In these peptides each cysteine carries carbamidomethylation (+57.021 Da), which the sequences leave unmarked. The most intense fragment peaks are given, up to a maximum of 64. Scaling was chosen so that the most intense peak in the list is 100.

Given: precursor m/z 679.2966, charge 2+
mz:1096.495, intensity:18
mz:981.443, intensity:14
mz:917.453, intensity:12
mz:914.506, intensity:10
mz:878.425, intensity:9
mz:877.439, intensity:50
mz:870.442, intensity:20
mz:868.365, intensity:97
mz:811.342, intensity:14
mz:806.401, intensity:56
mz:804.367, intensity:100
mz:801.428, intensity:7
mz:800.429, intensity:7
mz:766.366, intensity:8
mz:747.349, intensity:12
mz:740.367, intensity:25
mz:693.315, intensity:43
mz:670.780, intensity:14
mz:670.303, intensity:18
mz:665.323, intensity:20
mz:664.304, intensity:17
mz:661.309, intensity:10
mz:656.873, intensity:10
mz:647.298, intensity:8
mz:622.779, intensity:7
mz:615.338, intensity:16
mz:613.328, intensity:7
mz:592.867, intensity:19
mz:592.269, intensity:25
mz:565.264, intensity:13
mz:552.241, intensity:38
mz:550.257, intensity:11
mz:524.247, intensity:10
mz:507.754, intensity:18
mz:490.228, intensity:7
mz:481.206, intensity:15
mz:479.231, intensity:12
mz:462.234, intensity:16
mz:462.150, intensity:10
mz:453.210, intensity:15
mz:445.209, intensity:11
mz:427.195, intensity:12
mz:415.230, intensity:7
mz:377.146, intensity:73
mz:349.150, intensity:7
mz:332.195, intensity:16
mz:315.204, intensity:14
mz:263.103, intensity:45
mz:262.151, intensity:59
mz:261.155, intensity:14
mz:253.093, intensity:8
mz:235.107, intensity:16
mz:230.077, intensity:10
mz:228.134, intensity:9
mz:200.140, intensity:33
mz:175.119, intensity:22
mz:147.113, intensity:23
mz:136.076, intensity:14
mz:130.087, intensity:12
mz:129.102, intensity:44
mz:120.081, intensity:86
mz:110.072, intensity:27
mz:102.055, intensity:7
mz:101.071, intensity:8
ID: FDNIGM(ox)NAM(ox)ANK - confident, 99%
Modifications: oxidation on M6 and oxidation on M9; Share of listed intensity explained: 49%; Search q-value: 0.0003; Species: Homo sapiens
Fragment ions: 120.081 [imm. F], 129.102 [y1-H2O], 130.087 [y1-NH3], 147.113 [y1], 235.107 [a2], 261.155 [y2], 263.103 [b2], 332.195 [y3], 349.150 [a3], 377.146 [b3], 415.230 [y4-CH4SO], 462.234 [a4], 479.231 [y4], 490.228 [b4], 550.257 [y5], 647.298 [p-CH4SO++], 664.304 [y6], 670.303 [p-H2O++], 670.780 [p-NH3++], 747.349 [y7-CH4SO], 804.367 [y8-CH4SO], 811.342 [y7], 868.365 [y8], 917.453 [y9-CH4SO], 981.443 [y9]

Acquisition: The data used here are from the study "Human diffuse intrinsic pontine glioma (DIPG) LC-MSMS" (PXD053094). In terms of species, the sample is from Homo sapiens. Sample conditions: material: anti-Flag immunoprecipitate from whole-cell lysate; extract: Flag affinity pull-down, SDS-PAGE gel bands. The enzyme used for digestion was trypsin. Run on Q Exactive HF, fragmented with HCD.